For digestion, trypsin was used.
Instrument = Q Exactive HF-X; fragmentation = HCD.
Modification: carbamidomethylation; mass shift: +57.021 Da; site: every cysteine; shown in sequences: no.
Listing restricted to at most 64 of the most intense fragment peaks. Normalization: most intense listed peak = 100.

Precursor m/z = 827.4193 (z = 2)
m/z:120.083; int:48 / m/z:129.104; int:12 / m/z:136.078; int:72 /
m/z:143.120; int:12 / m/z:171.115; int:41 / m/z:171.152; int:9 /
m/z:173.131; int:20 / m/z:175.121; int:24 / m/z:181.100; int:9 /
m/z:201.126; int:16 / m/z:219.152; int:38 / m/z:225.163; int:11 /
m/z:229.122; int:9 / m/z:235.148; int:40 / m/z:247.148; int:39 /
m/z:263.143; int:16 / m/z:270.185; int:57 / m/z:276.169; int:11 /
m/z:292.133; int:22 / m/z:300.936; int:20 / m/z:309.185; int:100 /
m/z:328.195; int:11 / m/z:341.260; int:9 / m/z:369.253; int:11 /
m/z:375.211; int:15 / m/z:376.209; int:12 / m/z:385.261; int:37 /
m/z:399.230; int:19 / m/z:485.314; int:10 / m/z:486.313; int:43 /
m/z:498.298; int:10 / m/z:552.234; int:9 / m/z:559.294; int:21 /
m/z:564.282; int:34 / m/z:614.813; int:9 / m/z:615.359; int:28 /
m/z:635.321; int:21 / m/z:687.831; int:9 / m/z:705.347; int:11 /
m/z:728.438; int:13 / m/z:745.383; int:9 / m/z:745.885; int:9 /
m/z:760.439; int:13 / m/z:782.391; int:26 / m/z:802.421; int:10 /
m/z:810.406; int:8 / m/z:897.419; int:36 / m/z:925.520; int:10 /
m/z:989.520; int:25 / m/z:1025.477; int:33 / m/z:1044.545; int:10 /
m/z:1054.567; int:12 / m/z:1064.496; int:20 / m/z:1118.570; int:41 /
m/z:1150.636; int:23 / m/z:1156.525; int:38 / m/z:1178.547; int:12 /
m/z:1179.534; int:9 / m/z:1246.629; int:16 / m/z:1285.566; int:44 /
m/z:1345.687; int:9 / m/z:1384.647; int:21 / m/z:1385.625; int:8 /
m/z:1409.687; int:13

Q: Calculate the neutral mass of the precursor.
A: First m/z − 1.00728, then × 2: 1652.824 Da.

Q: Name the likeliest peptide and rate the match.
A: VAVVEMQDFAGGTSSR
Conf.: 0.90

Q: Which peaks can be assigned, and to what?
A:
- 270.185: b3
- 120.083: imm F
- 1285.566: y12
- 171.115: b2
- 1156.525: y11
- 897.419: y9
- 564.282: y6
- 1025.477: y10
- 782.391: y8
- 175.121: y1
- 635.321: y7
- 1384.647: y13
- 399.230: internal AVVE
- 143.120: a2
- 369.253: b4
- 498.298: b5
- 341.260: a4